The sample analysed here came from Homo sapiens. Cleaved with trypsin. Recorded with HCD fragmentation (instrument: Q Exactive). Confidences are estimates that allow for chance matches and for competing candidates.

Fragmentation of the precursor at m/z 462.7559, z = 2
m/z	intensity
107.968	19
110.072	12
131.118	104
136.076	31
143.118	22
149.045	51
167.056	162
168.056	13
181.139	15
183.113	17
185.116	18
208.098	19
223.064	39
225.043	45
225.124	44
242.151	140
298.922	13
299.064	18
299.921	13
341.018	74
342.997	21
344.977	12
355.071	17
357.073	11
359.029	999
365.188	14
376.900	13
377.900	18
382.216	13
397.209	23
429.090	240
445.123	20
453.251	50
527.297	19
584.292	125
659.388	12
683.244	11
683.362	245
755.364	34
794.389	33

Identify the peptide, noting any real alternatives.
LQVMANSR(+6)
Match confidence: near certain, 99%

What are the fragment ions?
683.362 -> y6 | 242.151 -> b2 | 584.292 -> y5 | 453.251 -> y4 | 225.124 -> b2-17 | 794.389 -> y7-17 | 397.209 -> y7-18^2 | 181.139 -> y1 | 365.188 -> y3-17 | 382.216 -> y3

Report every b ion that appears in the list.
b2.

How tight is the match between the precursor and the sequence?
Calculation gives m/z 462.7550, hence an error of +2.0 ppm.

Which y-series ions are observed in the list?
y1, y3, y4, y5 and y6.